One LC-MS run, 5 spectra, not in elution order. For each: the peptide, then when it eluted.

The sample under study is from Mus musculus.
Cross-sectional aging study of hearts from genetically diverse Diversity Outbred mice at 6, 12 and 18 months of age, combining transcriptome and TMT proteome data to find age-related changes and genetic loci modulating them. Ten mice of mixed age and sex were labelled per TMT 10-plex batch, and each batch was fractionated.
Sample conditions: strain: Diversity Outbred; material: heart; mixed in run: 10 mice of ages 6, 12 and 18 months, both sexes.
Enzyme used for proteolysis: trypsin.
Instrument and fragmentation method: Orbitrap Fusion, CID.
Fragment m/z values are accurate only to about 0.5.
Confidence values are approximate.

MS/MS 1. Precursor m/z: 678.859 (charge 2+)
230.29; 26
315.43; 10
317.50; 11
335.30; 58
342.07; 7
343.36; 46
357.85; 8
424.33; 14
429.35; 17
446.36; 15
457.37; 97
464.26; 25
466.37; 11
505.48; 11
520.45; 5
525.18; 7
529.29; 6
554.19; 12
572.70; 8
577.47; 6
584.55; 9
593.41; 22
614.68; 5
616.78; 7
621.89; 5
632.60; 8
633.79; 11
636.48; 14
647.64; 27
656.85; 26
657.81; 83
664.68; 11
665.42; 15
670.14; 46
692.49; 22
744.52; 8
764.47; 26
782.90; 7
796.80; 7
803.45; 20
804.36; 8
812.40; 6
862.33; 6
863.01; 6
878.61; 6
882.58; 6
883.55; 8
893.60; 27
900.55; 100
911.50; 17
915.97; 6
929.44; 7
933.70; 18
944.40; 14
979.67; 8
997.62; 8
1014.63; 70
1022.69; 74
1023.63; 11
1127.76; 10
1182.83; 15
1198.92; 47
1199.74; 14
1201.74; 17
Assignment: (+229.16)-LNPPIEEC(+57.02)R, 99%
Interpreted peaks:
  900.55 y7
  457.37 b2
  1022.69 b7
  1014.63 y8
  335.30 y2
  343.36 b1
  670.14 precursor-H2O++
  893.60 b6
  764.47 b5
  464.26 y3
  593.41 y4
  803.45 y6
  429.35 a2
  1182.83 b8
  446.36 y3-H2O
  1023.63 b7 isotope
  315.43 a1
  883.55 y7-NH3
  997.62 y8-NH3
  804.36 y6 isotope
  882.58 y7-H2O
Retention time: 49.7 min

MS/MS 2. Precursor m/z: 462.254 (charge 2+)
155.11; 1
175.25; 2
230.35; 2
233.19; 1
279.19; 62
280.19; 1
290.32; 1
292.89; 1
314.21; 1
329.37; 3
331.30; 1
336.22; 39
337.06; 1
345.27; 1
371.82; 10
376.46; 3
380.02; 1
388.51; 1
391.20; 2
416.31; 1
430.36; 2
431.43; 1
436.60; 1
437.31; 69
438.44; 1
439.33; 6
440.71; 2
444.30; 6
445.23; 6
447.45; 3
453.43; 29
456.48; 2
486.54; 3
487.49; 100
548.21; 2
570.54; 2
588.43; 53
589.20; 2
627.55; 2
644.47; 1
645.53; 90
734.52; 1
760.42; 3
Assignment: (+229.16)-TGVTGPY, 98%
Interpreted peaks:
  487.49 b3
  645.53 b5
  437.31 y4
  279.19 y2
  588.43 b4
  336.22 y3
  453.43 precursor-H2O++
  627.55 b5-H2O
  438.44 y4 isotope
Retention time: 33.5 min

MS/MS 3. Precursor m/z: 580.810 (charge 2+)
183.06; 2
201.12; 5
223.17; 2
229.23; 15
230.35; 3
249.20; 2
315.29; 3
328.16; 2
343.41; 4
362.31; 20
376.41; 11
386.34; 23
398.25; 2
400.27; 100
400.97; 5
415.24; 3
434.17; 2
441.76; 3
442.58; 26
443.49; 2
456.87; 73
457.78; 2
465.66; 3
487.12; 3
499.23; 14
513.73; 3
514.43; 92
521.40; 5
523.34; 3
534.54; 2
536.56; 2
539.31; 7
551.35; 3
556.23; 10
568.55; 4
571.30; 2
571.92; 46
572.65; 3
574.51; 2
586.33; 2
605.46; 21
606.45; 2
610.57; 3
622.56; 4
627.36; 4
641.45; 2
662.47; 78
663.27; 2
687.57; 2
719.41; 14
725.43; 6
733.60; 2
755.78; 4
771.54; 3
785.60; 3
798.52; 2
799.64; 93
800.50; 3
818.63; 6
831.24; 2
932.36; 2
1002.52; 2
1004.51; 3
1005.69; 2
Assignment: (+229.16)-IVYGHLDD, 99%
Interpreted peaks:
  400.27 b5++
  799.64 b5
  514.43 b7++
  662.47 b4
  456.87 b6++
  571.92 precursor-H2O++
  442.58 b2
  605.46 b3
  362.31 y3
  499.23 y4
  719.41 y6
  556.23 y5
  818.63 y7
  343.41 b1
  315.29 a1
  606.45 b3 isotope
  249.20 y2
  443.49 b2 isotope
Retention time: 53.8 min

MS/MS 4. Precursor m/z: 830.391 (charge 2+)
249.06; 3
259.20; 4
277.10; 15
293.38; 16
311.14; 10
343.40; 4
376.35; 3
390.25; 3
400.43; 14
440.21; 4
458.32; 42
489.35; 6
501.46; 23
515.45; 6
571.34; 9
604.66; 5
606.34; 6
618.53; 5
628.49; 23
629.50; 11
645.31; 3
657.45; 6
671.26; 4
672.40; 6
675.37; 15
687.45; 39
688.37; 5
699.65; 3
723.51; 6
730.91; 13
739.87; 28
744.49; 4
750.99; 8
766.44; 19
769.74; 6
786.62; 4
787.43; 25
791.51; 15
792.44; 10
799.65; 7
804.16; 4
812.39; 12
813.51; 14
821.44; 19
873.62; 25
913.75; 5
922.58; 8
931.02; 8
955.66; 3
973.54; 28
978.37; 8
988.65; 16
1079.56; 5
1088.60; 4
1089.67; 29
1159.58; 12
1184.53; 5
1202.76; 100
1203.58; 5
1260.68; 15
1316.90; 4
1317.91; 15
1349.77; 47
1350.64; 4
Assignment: (+229.16)-GITWGEDTLM(+15.99)EY, 99%
Interpreted peaks:
  1202.76 b9
  1349.77 b10
  458.32 y3
  687.45 b4
  1089.67 b8
  973.54 y8
  787.43 y6
  873.62 b6
  501.46 b3
  821.44 precursor-H2O++
  988.65 b7
  1260.68 y10
  400.43 b2
  1159.58 y9
  311.14 y2
  571.34 y4
  672.40 y5
  1203.58 b9 isotope
  688.37 b4 isotope
  259.20 a1
  1350.64 b10 isotope
  744.49 b5
  440.21 y3-H2O
Retention time: 122.3 min

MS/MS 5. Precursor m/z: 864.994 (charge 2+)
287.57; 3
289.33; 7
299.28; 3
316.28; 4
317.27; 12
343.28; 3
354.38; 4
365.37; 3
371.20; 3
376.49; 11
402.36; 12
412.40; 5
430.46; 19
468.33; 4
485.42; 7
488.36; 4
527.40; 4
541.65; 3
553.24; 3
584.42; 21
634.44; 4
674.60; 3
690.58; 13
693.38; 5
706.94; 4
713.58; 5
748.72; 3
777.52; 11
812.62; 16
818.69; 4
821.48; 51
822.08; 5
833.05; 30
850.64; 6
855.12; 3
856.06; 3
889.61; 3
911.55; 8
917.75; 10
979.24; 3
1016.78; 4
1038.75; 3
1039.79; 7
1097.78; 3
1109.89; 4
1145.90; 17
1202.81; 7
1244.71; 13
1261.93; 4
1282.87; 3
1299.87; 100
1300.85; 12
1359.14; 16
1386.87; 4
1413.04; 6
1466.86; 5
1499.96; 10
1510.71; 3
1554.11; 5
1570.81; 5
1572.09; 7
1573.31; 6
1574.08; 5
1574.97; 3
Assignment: (+229.16)-SLPYQVVEVNPVR, 99%
Interpreted peaks:
  1299.87 y11
  584.42 y5
  430.46 b2
  1145.90 b8
  1359.14 b10
  812.62 y7
  690.58 b4
  1244.71 b9
  1300.85 y11 isotope
  402.36 a2
  317.27 b1
  917.75 b6
  911.55 y8
  1202.81 y10
  485.42 y4
  1039.79 y9
  289.33 a1
  1413.04 y12
  412.40 b2-H2O
  713.58 y6
  354.38 y3-NH3
  818.69 b5
  1016.78 b7
  527.40 b3
  468.33 y4-NH3
  1282.87 y11-NH3
Retention time: 105.1 min